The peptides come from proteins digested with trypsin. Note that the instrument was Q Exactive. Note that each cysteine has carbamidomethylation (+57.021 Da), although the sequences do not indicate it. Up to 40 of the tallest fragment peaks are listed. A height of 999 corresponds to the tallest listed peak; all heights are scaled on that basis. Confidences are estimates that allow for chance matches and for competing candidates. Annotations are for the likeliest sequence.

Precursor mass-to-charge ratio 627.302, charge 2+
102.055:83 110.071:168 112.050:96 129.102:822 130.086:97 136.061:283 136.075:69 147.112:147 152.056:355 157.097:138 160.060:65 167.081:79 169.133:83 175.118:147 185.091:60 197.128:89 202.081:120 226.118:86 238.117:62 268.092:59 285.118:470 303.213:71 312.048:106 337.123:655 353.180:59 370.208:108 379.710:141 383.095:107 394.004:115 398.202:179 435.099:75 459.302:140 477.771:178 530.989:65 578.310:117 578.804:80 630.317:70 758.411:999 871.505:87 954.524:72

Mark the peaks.
y1 +K at 147.112 | y2 +R at 303.213 | y4 +VG at 459.302 | y7 +PSD at 758.411 | y7++ at 379.710 | b2 +SN at 202.081 | b3 +T(+79.97) at 383.095 | y1-H2O at 129.102 | y1-NH3 at 130.086 | y9-H3PO4 at 954.524 | y9-H3PO4++ at 477.771 | b3-H3PO4 at 285.118 | b4-H3PO4 at 398.202 | precursor-H3PO4++ at 578.310 | int. VG at 157.097 | int. PS-H2O at 167.081 | int. PS at 185.091

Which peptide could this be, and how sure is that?
SNT(+79.97)LPSDVGRK (90%)

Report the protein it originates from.
Glutamate receptor-interacting protein 1 (Grip1, P97879, Rattus norvegicus), residues 954 to 964; the same sequence is also encoded elsewhere (other genes: 2).